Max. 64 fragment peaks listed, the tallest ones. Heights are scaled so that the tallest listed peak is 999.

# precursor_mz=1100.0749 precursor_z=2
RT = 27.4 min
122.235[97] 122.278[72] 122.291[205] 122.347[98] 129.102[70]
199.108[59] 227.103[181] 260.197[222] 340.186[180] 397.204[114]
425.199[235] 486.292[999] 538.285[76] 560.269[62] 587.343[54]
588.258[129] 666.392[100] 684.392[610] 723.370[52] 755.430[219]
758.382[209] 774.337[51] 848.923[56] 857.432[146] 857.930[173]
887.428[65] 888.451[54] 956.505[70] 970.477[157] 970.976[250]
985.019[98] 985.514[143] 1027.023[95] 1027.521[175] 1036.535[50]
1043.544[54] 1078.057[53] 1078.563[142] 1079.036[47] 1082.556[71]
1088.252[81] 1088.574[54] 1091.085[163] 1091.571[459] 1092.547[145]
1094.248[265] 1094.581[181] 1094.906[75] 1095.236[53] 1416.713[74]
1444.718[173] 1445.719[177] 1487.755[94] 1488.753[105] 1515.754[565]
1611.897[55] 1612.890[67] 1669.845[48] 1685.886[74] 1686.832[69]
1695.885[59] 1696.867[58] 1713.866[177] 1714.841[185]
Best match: MVGHYWLRNSSLAPTPELK
Probability: 99%
PTMs: none
Formula: C100H155N27O27S
Theoretical neutral mass: 2198.1306 Da
Bonds covered: 13 of 18
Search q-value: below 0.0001
Species: Akkermansia muciniphila
Precursor neutral mass: 2198.135 Da
Peak assignments: {"y4": 486.292, "y6": 684.392, "b13": 1515.754, "precursor-NH3++": 1091.571, "b17++ 13C": 970.976, "b4": 425.199, "y2": 260.197, "y7": 755.430, "b13++": 758.382, "internal-PE": 227.103, "internal-PEL": 340.186, "b12 13C": 1445.719, "b15": 1713.866, "b18++ 13C": 1027.521, "b12": 1444.718, "b15++ 13C": 857.930, "precursor-H2O++": 1091.085, "b17++": 970.477, "b15++": 857.432, "y17++ 13C": 985.514, "b5": 588.258, "a4": 397.204, "a13 13C": 1488.753, "y6-H2O": 666.392, "y17++": 985.019, "b18++": 1027.023, "a13": 1487.755, "internal-PTPEL": 538.285, "a12": 1416.713, "y16++": 956.505, "y1-H2O": 129.102, "y14 13C": 1612.890, "b7": 887.428, "a5": 560.269, "internal-PT": 199.108, "b15-NH3++": 848.923, "y14": 1611.897, "b8": 1043.544, "y5": 587.343, "b6": 774.337}

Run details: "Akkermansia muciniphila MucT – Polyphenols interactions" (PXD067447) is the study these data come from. Organism of origin: Akkermansia muciniphila ATCC BAA-835. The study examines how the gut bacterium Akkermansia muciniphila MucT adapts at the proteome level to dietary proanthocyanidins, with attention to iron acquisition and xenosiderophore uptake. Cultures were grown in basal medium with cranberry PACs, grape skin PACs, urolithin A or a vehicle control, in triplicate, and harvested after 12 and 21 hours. Proteins were subjected to digestion with trypsin. Which instrument and fragmentation? Orbitrap Exploris 480 and HCD.